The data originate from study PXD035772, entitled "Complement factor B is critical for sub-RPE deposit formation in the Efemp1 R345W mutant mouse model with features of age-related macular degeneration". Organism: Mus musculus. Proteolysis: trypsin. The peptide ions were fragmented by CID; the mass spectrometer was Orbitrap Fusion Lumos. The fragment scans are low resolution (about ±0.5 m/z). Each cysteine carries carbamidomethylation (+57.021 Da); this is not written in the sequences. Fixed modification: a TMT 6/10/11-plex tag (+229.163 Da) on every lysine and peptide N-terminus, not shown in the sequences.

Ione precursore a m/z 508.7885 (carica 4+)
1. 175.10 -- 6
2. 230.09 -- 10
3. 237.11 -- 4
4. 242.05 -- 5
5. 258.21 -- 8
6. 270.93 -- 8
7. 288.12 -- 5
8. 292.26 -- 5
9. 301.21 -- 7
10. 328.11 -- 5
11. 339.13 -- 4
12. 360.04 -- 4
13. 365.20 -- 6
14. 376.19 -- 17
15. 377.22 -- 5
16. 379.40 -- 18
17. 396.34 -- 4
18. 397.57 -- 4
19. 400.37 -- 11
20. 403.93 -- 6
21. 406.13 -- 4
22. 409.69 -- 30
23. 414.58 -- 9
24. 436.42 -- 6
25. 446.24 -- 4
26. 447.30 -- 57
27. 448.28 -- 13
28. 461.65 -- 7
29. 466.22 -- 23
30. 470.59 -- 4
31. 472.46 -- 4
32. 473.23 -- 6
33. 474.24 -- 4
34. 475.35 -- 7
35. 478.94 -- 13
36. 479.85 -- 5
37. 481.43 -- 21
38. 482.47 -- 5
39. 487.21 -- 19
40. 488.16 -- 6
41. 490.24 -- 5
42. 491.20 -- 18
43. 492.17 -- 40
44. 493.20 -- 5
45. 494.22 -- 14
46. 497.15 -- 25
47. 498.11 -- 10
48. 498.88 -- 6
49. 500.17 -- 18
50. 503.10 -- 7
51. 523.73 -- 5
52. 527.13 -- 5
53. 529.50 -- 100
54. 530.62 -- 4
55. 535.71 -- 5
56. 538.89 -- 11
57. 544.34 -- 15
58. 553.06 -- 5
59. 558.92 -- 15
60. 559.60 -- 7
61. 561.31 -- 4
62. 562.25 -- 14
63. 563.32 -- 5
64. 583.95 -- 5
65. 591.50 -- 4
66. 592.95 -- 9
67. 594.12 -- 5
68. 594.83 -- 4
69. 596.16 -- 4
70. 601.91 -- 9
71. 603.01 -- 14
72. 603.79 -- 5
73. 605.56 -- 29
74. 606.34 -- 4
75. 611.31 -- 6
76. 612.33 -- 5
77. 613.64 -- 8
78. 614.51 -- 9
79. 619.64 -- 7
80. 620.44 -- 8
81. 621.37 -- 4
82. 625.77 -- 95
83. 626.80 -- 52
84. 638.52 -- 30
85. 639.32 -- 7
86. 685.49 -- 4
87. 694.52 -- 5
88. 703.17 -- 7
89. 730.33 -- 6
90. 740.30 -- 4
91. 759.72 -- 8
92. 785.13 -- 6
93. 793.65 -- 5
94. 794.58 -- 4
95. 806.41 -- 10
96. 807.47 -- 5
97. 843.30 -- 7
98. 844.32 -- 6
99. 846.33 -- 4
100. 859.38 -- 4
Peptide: ERIEAQNRPFDAK
Match probability: 99%
Alternatives: -
Modified residues: only the fixed ones
Calculated monoisotopic mass: 2031.1267 Da
Bond coverage: 9 of 12
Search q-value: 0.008
Source protein: Myosin-2 (Myh2, G3UW82)
Location: 23-35
Order taken from the database: I3-E4, N7-R8, P9-F10
Assigned peaks: 258.21 = b2^2, 376.19 = y1, 377.22 = y1 13C, 379.40 = b4^2, 409.69 = b8^3, 414.58 = b5^2, 447.30 = y2, 448.28 = y2 13C, 478.94 = b6^2, 487.21 = a2, 491.20 = b10^3, 497.15 = b2-18, 498.11 = b2-18 13C, 529.50 = b11^3, 538.89 = y7^2, 544.34 = y3-18, 558.92 = y12^3, 562.25 = y3, 563.32 = y3 13C, 603.01 = y8^2, 638.52 = y9^2, 806.41 = y5, 807.47 = y5 13C